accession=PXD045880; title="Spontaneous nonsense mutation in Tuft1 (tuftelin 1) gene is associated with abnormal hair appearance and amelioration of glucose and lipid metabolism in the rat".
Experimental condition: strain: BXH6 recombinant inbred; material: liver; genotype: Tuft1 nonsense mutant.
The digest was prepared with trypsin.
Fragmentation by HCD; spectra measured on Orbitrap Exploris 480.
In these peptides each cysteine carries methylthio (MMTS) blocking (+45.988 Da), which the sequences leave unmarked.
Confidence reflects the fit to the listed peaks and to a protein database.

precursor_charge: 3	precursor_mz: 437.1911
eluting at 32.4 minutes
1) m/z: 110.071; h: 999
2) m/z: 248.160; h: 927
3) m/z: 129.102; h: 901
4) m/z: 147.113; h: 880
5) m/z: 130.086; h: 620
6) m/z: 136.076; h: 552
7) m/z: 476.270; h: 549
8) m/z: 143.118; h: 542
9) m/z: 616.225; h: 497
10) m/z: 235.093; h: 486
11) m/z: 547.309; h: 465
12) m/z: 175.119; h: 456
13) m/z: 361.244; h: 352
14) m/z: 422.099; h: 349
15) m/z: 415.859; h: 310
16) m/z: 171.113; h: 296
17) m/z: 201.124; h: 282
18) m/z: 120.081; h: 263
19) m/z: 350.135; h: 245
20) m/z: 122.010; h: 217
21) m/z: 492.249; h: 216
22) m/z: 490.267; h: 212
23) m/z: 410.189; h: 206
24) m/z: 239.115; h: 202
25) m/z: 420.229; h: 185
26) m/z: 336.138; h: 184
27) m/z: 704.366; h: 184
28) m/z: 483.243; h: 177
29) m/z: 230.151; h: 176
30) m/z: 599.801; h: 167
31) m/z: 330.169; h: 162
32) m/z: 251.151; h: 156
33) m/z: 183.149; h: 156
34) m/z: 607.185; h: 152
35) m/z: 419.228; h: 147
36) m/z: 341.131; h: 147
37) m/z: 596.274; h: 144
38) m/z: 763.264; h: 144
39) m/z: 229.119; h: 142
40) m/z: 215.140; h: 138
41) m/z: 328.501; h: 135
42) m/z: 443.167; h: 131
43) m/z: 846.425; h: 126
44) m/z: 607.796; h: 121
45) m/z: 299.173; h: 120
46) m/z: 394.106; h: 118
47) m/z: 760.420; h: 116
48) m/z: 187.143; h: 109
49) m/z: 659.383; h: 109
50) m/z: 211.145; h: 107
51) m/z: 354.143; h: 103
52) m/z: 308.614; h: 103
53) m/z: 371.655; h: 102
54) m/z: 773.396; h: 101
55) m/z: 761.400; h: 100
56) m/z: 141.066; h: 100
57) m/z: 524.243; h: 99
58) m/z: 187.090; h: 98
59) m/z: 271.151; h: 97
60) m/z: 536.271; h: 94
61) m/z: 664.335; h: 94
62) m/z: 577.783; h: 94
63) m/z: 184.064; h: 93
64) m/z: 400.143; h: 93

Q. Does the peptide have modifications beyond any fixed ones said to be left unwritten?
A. Yes. On the peptide: oxidation on M6.

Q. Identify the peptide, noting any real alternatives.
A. CLHTDM(ox)ADITK (0.99)

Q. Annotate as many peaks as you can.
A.
immonium H: 110.07
a(1): 122.01
y(1)-H2O: 129.10
y(1)-NH3: 130.09
y(1): 147.11
int IT-CO: 187.14
int DI-CO: 201.12
int IT: 215.14
int DI: 229.12
y(2)-H2O: 230.15
a(2): 235.09
int HT: 239.12
y(2): 248.16
int LH: 251.15
b(5)++: 308.61
int HTD: 354.14
y(3): 361.24
b(3): 400.14
p-CH4SO+++: 415.86
y(4): 476.27
y(9)++: 524.24
y(5): 547.31
b(5): 616.23
b(6): 763.26
y(8)-CH4SO: 846.43

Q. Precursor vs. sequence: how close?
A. The computed m/z is 437.1910; the error is therefore +0.2 ppm.

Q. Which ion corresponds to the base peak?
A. The signal at m/z 110.071 corresponds to immonium H, namely the immonium ion of histidine.

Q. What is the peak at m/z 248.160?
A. Assignment for m/z 248.160: y(2), i.e. the last 2 residues (TK), charge 1+.